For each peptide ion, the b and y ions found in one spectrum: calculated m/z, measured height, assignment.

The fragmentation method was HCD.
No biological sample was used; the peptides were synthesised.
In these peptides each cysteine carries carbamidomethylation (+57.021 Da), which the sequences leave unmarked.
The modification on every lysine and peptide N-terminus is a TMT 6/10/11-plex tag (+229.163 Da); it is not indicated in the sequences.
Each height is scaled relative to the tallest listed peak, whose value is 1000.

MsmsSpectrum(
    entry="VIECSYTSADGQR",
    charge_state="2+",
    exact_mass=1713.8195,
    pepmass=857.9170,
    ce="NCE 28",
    x=[360.199, 1355.635, 329.239, 1386.595, 442.323, 571.365, 1273.511, 175.119, 1144.469, 818.428, 981.491, 1082.539, 475.226, 734.343, 731.396, 1240.608, 1540.715, 897.406, 1169.571, 546.263, 633.295, 1412.656],
    I=[1000, 490, 350, 230, 170, 150, 150, 110, 110, 80, 80, 70, 50, 50, 40, 40, 40, 30, 30, 20, 20, 20],
    assignment=["y3", "b10", "b1", "y12", "b2", "b3", "y11", "y1", "y10", "b5", "b6", "b7", "y4", "y7", "b4", "b9", "b12", "y8", "b8", "y5", "y6", "b11"]
)

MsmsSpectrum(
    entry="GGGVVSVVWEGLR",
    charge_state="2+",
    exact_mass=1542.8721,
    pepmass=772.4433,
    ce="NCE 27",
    x=[345.224, 1199.662, 884.540, 175.119, 500.303, 945.515, 599.371, 1200.674, 785.472, 1044.584, 1070.620, 1257.695, 686.403, 1256.684, 1369.768, 759.415, 287.192, 660.346, 858.483, 474.267, 344.213, 1143.652, 401.235],
    I=[1000, 750, 610, 460, 380, 360, 350, 350, 340, 280, 230, 170, 160, 160, 160, 150, 130, 120, 100, 90, 80, 80, 50],
    assignment=["y3", "b10", "b8", "y1", "b4", "y8", "b5", "y11", "b7", "y9", "b9", "y12", "b6", "b11", "b12", "y6", "b1", "y5", "y7", "y4", "b2", "y10", "b3"]
)

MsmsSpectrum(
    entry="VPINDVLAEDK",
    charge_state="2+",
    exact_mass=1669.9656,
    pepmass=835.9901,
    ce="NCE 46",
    x=[329.239, 376.276, 491.303, 691.382, 768.445, 620.345, 804.466, 426.291, 903.535, 539.375, 867.514, 653.418, 1018.562, 1132.605, 980.598, 1342.742],
    I=[1000, 880, 250, 250, 220, 160, 140, 100, 60, 50, 40, 20, 20, 20, 10, 10],
    assignment=["b1", "y1", "y2", "y4", "b5", "y3", "y5", "b2", "y6", "b3", "b6", "b4", "y7", "y8", "b7", "y10"]
)

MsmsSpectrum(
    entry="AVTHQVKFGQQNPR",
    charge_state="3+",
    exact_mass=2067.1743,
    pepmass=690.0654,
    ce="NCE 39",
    x=[175.119, 301.207, 611.887, 400.276, 501.323, 272.172, 834.960, 383.724, 899.012, 699.353, 846.422, 947.539, 784.436, 715.907, 766.441, 638.382, 651.878, 602.343, 884.494, 514.273],
    I=[1000, 590, 580, 550, 510, 460, 400, 390, 390, 350, 350, 330, 310, 290, 270, 230, 220, 180, 140, 120],
    assignment=["y1", "b1", "b7(2+)", "b2", "b3", "y2", "y12(2+)", "b5(2+)", "b12(2+)", "y6", "y7", "b13(2+)", "y11(2+)", "y10(2+)", "b5", "b4", "y9(2+)", "y8(2+)", "y13(2+)", "y4"]
)

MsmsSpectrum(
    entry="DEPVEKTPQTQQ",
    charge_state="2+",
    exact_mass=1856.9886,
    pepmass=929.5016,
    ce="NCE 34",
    x=[474.240, 345.197, 741.914, 629.358, 856.467, 792.438, 578.834, 601.294, 799.404, 670.361, 1156.661, 1257.709, 1384.763, 1059.600, 571.292, 702.342, 1188.642, 147.076, 275.135, 376.183, 1513.806, 677.885],
    I=[1000, 740, 720, 610, 560, 430, 320, 320, 320, 240, 230, 210, 200, 190, 100, 100, 90, 70, 70, 70, 60, 40],
    assignment=["b2", "b1", "b9(2+)", "b7(2+)", "b11(2+)", "b10(2+)", "b6(2+)", "y5", "b5", "b4", "b6", "b7", "y10", "y7", "b3", "y6", "y8", "y1", "y2", "y3", "y11", "b8(2+)"]
)

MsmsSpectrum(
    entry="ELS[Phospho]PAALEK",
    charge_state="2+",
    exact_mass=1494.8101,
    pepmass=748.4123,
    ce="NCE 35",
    x=[857.529, 359.213, 376.276, 472.297, 689.440, 505.318, 618.402, 760.477, 807.385, 878.422],
    I=[1000, 660, 660, 320, 270, 260, 210, 80, 30, 30],
    assignment=["y6", "b1", "y1", "b2", "y4", "y2", "y3", "y5", "b5", "b6"]
)

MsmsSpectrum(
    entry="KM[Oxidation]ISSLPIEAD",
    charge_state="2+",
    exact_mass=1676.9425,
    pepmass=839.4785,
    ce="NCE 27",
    x=[737.441, 567.852, 772.960, 672.920, 544.261, 1134.696, 616.378, 511.309, 1021.612, 334.124, 134.045, 587.428, 657.345, 847.548, 1344.833, 205.082, 934.580, 734.464, 744.377],
    I=[1000, 790, 580, 560, 520, 340, 150, 100, 70, 60, 50, 30, 30, 30, 30, 20, 20, 10, 10],
    assignment=["b9(2+)", "b6(2+)", "b10(2+)", "b8(2+)", "y5", "b6", "b7(2+)", "b5(2+)", "b5", "y3", "y1", "b1", "y6", "b3", "b8", "y2", "b4", "b2", "y7"]
)

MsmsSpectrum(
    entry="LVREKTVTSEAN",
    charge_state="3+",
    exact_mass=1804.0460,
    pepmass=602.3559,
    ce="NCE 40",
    x=[133.061, 801.485, 736.964, 343.254, 204.098, 693.448, 642.924, 442.323, 593.390, 299.716, 727.466, 837.004, 542.866, 364.237, 598.424, 731.907],
    I=[1000, 471, 264, 230, 218, 172, 149, 138, 103, 92, 69, 69, 46, 34, 34, 23],
    assignment=["y1", "b10(2+)", "b9(2+)", "b1", "y2", "b8(2+)", "b7(2+)", "b2", "b6(2+)", "b3(2+)", "b4", "b11(2+)", "b5(2+)", "b4(2+)", "b3", "y11(2+)"]
)

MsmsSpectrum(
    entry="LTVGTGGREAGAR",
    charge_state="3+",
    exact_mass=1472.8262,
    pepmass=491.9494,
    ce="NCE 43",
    x=[444.302, 175.119, 374.215, 343.254, 659.358, 503.257, 600.392, 566.297, 543.370, 303.178, 614.846, 515.773, 650.365, 466.239, 486.295, 387.204, 701.440, 246.156, 931.470, 330.183, 358.694, 550.817, 586.335, 758.461, 815.482, 874.449, 437.728, 773.401, 1030.539, 1131.587],
    I=[1000, 970, 620, 570, 460, 440, 430, 350, 290, 260, 210, 150, 140, 120, 120, 90, 70, 60, 50, 40, 40, 40, 40, 40, 40, 40, 30, 20, 10, 10],
    assignment=["b2", "y1", "y4", "b1", "y6", "y5", "b4", "y12(2+)", "b3", "y3", "b11(2+)", "y11(2+)", "b12(2+)", "y10(2+)", "b8(2+)", "y8(2+)", "b5", "y2", "y10", "y6(2+)", "y7(2+)", "b9(2+)", "b10(2+)", "b6", "b7", "y9", "y9(2+)", "y8", "y11", "y12"]
)

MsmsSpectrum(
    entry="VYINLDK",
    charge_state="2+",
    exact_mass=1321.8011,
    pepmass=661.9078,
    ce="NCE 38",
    x=[376.276, 329.239, 492.302, 719.429, 605.386, 718.430, 994.577, 491.303, 947.540, 604.387, 831.514, 832.513],
    I=[1000, 940, 450, 210, 190, 190, 180, 170, 130, 100, 100, 100],
    assignment=["y1", "b1", "b2", "b4", "b3", "y4", "y6", "y2", "b6", "y3", "y5", "b5"]
)

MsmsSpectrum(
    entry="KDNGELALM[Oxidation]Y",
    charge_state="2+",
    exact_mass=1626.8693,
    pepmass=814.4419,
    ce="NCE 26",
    x=[650.387, 593.845, 723.905, 558.327, 329.117, 1186.683, 1299.767, 501.785, 702.455, 1115.646, 442.201, 1002.562, 513.238, 587.428, 816.498, 626.322, 873.519],
    I=[1000, 820, 720, 250, 230, 190, 160, 140, 120, 120, 100, 100, 30, 30, 30, 20, 10],
    assignment=["b8(2+)", "b7(2+)", "b9(2+)", "b6(2+)", "y2", "b7", "b8", "b5(2+)", "b2", "b6", "y3", "b5", "y4", "b1", "b3", "y5", "b4"]
)

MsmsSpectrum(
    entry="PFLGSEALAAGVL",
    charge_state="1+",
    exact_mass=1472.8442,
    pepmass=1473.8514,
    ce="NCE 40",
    x=[474.291, 860.472, 931.509, 587.375, 644.397, 731.429, 1044.593, 1115.630, 327.223, 231.170, 830.462],
    I=[1000, 830, 500, 490, 460, 390, 170, 70, 60, 20, 20],
    assignment=["b2", "b6", "b7", "b3", "b4", "b5", "b8", "b9", "b1", "y2", "y9"]
)

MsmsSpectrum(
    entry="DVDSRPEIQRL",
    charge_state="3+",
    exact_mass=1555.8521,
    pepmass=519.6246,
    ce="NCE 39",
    x=[559.292, 499.791, 345.197, 755.441, 444.266, 514.764, 416.262, 378.224, 401.716, 529.346, 557.304, 571.306, 635.335, 606.838, 646.325, 658.388, 132.102, 288.203, 456.275],
    I=[1000, 971, 243, 214, 200, 200, 157, 114, 114, 100, 57, 57, 57, 43, 43, 43, 29, 14, 14],
    assignment=["b3", "y8(2+)", "b1", "y6", "b2", "b7(2+)", "y3", "y6(2+)", "b5(2+)", "y4", "y9(2+)", "b8(2+)", "b9(2+)", "y10(2+)", "b4", "y5", "y1", "y2", "y7(2+)"]
)

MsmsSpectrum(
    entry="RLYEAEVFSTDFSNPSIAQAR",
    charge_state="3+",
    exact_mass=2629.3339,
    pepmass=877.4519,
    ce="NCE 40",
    x=[496.274, 742.421, 991.541, 175.119, 1090.564, 545.808, 645.368, 445.252, 943.496, 396.234, 770.896, 558.336, 856.464, 791.461, 619.343, 431.753, 386.271, 1540.785, 862.498, 1205.591, 246.156, 374.215, 662.859, 371.714, 1237.678, 1393.671, 713.382, 1306.639, 499.355, 193.639, 331.713, 944.968],
    I=[1000, 700, 610, 500, 310, 290, 280, 220, 220, 200, 190, 180, 180, 170, 140, 130, 110, 100, 90, 90, 70, 70, 70, 50, 50, 50, 40, 40, 30, 20, 20, 20],
    assignment=["b6(2+)", "y7", "b6", "y1", "y10", "b7(2+)", "y6", "y4", "y9", "b4(2+)", "b11(2+)", "y5", "y8", "b4", "b8(2+)", "b5(2+)", "b1", "b11", "b5", "y11", "y2", "y3", "b9(2+)", "y7(2+)", "b8", "y13", "b10(2+)", "y12", "b2", "b1(2+)", "b3(2+)", "b14(2+)"]
)